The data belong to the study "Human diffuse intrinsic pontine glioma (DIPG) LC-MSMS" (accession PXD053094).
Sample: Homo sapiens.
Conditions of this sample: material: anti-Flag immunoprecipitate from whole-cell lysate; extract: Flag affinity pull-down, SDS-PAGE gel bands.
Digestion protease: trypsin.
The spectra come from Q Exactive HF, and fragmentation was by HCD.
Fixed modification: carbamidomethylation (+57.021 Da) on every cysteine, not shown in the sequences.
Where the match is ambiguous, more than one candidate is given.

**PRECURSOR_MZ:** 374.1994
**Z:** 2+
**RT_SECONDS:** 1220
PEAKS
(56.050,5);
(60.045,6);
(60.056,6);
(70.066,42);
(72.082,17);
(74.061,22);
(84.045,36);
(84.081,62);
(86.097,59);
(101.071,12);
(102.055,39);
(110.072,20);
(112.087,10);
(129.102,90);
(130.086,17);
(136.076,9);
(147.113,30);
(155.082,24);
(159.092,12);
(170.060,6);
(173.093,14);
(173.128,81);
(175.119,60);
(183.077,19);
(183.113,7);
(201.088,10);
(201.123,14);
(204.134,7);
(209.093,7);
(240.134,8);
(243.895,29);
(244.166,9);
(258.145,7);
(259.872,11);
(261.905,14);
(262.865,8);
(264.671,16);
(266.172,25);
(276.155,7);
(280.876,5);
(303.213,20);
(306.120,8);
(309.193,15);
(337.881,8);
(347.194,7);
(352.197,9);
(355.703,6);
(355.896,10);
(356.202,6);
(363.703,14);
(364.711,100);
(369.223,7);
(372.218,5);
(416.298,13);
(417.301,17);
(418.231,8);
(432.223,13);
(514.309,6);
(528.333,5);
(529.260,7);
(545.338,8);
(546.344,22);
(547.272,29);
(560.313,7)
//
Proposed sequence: TVEAAEK
ID confidence: confident
Molecular formula: C31H54N8O13
Monoisotopic mass: 746.3810 Da
Matched intensity: 39%
Backbone bonds with an ion: 5 of 6
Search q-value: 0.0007
Protein: Ribosome quality control complex subunit NEMF (NEMF, O60524)
Protein positions: 490-496
Protein's organism: Homo sapiens
Precursor neutral mass: 746.384 Da
Order taken from the database: T1-V2
Ion assignments: {"72.08": "imm(V)", "74.06": "a_1", "84.05": "imm(E-H2O)", "84.08": "imm(K-NH3)", "102.06": "imm(E)", "129.10": "y_1-H2O", "130.09": "y_1-NH3", "147.11": "y_1", "173.13": "a_2", "183.11": "b_2-H2O", "201.12": "b_2", "258.15": "y_2-H2O", "276.16": "y_2", "347.19": "y_3", "418.23": "y_4", "529.26": "y_5-H2O", "547.27": "y_5"}